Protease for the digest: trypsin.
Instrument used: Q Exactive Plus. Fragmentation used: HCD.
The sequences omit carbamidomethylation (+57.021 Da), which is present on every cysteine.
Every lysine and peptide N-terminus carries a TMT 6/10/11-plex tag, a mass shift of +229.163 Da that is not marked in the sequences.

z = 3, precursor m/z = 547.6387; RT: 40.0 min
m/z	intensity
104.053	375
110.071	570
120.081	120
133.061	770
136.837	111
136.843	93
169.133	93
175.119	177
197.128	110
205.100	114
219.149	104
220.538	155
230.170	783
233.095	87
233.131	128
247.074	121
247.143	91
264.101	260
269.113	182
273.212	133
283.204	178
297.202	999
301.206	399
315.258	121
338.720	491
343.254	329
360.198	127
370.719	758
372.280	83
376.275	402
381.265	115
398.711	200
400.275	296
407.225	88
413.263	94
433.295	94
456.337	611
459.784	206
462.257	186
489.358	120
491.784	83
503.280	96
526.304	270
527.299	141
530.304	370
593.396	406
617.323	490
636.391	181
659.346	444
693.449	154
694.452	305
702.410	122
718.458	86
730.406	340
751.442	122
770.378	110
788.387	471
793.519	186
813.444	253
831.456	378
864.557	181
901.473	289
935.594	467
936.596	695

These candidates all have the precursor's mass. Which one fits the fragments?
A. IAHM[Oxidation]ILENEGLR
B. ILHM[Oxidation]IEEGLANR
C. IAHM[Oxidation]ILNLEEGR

ILHM[Oxidation]IEEGLANR, choice B. b and y ions with a match: 3 for A, 12 for B and 2 for C.

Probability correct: 99%
Assigned peaks: 104.053 M immonium; 110.071 H immonium; 175.119 y1; 230.170 intact tag; 297.202 b3^2; 315.258 a1; 343.254 b1; 360.198 y3; 370.719 b4^2; 456.337 b2; 491.784 b6^2; 526.304 p-64^3; 530.304 y5; 593.396 b3; 659.346 y6; 770.378 y7-18; 788.387 y7; 901.473 y8